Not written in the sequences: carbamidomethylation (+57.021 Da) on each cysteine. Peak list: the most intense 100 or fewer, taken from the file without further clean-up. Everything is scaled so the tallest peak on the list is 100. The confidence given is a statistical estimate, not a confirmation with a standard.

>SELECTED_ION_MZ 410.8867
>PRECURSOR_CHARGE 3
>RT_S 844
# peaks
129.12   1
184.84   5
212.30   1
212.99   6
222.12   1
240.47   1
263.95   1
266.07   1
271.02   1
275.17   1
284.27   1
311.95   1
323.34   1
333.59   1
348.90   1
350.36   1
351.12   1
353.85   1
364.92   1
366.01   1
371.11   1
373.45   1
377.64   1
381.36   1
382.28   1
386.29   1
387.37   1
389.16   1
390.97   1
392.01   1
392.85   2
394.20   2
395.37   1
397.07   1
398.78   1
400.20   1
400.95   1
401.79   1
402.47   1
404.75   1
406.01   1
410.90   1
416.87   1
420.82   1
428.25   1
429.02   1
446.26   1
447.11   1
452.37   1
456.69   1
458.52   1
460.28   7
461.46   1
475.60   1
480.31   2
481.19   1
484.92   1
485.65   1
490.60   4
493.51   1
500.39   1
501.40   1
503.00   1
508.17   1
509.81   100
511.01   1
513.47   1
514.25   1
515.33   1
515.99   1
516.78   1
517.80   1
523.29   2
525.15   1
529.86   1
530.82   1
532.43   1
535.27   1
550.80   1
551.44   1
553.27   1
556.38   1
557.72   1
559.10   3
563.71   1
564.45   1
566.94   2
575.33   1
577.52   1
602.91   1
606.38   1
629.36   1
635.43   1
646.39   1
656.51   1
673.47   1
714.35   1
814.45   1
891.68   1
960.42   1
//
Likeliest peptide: LVVSDADEARR (99%)
Chemical formula: C50H87N17O19 | Calculated monoisotopic mass: 1229.6364 Da | Matched intensity: 67% | Bonds covered: 3 of 10 | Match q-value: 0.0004 | From protein: Myo-inositol-1(Or 4)-monophosphatase (C8U37_101222, A0A2T5IRD6) | Position in protein: 162-172 | Order taken from the database: S4-R11
Explained peaks: a2 = 184.84; b2 = 212.99; y8^2 = 460.28; y9^2 = 509.81; y10^2 = 559.10

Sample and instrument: organism=Trichococcus patagoniensis. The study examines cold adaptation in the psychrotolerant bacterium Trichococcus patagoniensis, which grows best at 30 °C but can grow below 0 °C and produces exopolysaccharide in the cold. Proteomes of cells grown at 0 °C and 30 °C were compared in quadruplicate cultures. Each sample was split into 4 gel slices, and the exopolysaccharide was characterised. Recorded for this sample: strain: DSM 18806T; material: cells; treatment: growth at 30 °C; extract: French press lysate, in-gel tryptic digest; fraction: gel slice c. Digestion protease: trypsin. Acquired on LTQ Orbitrap with CID. Fragment m/z values are accurate only to about 0.5.